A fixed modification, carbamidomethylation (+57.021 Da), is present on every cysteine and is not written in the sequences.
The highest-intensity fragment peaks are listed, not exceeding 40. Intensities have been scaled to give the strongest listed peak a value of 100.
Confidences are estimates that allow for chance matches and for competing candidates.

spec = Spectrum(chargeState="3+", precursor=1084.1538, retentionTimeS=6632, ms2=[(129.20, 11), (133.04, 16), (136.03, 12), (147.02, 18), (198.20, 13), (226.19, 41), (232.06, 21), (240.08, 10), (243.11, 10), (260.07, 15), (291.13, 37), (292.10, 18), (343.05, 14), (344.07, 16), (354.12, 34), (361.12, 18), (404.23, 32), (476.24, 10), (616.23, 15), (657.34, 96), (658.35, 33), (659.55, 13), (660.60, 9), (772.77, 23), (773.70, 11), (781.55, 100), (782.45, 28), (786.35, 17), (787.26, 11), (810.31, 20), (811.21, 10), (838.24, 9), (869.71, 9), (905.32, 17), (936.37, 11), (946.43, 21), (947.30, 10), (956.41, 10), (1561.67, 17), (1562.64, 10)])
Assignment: CVTYTGQYQSDCLLPQQFDCEPGVLGSK
Reliability: strong
Not ruled out: none found
Modifications: only the fixed ones
Precursor error: -0.7 ppm
Share of listed intensity explained: 67%
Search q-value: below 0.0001
Source protein: Tripartite motif-containing protein 26 (Trim26, Q99PN3)
Protein positions: 340-367
Stretches of unproven order: C1-V2, Y4-Q7, Y8-L13, P15-D19, P22-V24, G26-S27
Explained peaks: 133.04 = a1, 136.03 = imm(Y), 147.02 = y1, 232.06 = a2, 260.07 = b2, 291.13 = y3, 343.05 = b3-H2O, 344.07 = b3-NH3, 361.12 = b3, 404.23 = y4, 657.34 = y7, 658.35 = y7 M+1, 781.55 = y14++, 786.35 = y8, 787.26 = y8 M+1, 810.31 = b7, 811.21 = b7 M+1, 838.24 = y15++, 946.43 = y9, 947.30 = y9 M+1, 956.41 = b8-NH3, 1561.67 = y14, 1562.64 = y14 M+1

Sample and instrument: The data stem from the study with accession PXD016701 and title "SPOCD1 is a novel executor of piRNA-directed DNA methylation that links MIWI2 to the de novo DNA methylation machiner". The specimen is from Mus musculus. Sample details: material: foetal testis; time: embryonic day 16.5; genotype: Spocd1 HA-tagged (Spocd1HA/+); treatment: benzonase; extract: anti-HA immunoprecipitation. Proteins were digested with trypsin. The spectra come from Orbitrap Fusion Lumos, and fragmentation was by HCD. Expect fragment mass errors of up to 0.5 m/z.